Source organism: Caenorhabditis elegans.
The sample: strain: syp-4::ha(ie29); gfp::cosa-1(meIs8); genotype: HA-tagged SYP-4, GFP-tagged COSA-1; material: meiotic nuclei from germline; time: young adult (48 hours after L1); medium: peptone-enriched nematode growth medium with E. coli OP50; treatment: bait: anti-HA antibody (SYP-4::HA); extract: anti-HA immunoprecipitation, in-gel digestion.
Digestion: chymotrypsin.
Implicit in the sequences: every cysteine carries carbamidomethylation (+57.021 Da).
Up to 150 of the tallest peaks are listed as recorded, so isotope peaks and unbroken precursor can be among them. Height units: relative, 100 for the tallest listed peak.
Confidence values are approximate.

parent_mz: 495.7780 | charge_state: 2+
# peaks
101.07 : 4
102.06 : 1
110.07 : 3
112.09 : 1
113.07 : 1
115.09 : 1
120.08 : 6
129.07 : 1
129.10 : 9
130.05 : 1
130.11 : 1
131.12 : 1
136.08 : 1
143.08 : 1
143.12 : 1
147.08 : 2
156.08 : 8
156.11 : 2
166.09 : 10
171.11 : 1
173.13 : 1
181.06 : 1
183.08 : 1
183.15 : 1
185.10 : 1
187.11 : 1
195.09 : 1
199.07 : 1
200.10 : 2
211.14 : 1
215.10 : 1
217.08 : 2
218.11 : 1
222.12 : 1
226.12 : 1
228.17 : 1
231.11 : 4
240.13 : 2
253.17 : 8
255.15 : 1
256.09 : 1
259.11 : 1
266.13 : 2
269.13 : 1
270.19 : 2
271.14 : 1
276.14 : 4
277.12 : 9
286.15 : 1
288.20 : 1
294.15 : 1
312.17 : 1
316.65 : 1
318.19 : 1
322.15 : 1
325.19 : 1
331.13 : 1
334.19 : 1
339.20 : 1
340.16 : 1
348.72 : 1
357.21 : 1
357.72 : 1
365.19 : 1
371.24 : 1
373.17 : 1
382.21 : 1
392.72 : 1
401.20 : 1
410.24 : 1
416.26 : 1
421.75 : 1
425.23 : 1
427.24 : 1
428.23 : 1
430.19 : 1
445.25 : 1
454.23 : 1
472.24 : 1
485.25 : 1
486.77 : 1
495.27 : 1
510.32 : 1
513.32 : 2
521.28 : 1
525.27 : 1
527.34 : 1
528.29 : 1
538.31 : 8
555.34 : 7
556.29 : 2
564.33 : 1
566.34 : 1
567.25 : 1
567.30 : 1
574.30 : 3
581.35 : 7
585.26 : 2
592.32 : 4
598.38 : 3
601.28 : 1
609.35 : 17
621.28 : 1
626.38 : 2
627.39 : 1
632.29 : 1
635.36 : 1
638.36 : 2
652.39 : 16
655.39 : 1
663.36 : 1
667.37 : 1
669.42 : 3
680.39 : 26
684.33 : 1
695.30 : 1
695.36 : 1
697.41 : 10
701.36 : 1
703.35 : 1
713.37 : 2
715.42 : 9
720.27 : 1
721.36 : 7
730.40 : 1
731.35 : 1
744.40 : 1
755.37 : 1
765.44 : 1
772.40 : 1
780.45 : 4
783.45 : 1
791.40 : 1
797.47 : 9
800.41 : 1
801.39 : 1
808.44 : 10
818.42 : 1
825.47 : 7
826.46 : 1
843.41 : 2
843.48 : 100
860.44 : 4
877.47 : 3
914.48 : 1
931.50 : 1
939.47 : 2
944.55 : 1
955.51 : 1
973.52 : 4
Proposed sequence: LRERAAQF
Reliability: confident
Competing matches: -
Theoretical neutral mass: 989.5407 Da
Precursor mass error: +0.8 ppm
Matched intensity: 40%
Bond coverage: 7 of 7
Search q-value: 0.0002
Taxon: Caenorhabditis elegans
Precursor neutral mass: 989.541 Da
Residues the ladder does not order: none
Identified fragments: 101.07 (imm(Q)); 102.06 (imm(E)); 112.09 (imm(R-NH3)); 120.08 (imm(F)); 166.09 (y1); 253.17 (b2-NH3); 270.19 (b2); 271.14 (int(AAQ)); 276.14 (y2-H2O); 277.12 (y2-NH3); 294.15 (y2); 371.24 (a3); 382.21 (b3-NH3); 427.24 (int(RAAQ)); 428.23 (int(ERAA)); 486.77 (prec-H2O 2+); 527.34 (a4); 538.31 (b4-NH3); 555.34 (b4); 592.32 (y5); 598.38 (a5); 609.35 (b5-NH3); 626.38 (b5); 669.42 (a6); 680.39 (b6-NH3); 697.41 (b6); 703.35 (y6-H2O); 721.36 (y6); 797.47 (a7); 808.44 (b7-NH3); 825.47 (b7); 860.44 (y7-NH3); 877.47 (y7)